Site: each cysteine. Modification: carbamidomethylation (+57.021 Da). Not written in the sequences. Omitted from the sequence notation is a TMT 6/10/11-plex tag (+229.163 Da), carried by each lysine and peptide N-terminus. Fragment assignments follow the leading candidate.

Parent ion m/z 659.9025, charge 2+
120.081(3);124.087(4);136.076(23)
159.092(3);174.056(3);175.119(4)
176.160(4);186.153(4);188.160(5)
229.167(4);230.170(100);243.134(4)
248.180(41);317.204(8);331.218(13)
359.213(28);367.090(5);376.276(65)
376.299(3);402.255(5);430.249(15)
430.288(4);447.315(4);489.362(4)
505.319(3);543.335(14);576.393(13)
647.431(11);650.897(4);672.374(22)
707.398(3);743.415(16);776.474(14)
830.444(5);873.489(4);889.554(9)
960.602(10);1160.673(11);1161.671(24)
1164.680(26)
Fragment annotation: cleaved tag = 230.170; internal LE = 243.134; a1 = 331.218; b1 = 359.213; y1 = 376.276; a2 = 402.255; b2 = 430.249; y2 = 489.362; b3 = 543.335; y3 = 576.393; y4 = 647.431; precursor-H2O^2+ = 650.897; b4 = 672.374; b5 = 743.415; y5 = 776.474; b6 = 830.444; y6 = 889.554; y7 = 960.602
Interpretation: EALEASIK [99%]
Modified residues: only the fixed ones | Elemental formula: C53[13C]8H105N11[15N]2O18 | Theoretical neutral mass: 1317.7910 Da | Mass error: -0.4 ppm | Explained intensity: 65% | Bonds covered: 7 of 7 | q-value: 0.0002 | Protein match: GRIP and coiled-coil domain-containing protein 1 (GCC1, Q96CN9) | Protein's organism: Homo sapiens | Measured neutral mass: 1317.790 Da | Residues whose order the peaks leave open: none

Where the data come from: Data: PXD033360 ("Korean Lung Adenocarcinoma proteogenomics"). Taxonomy: Homo sapiens. Digestion: trypsin. The spectra come from Q Exactive, and fragmentation was by HCD.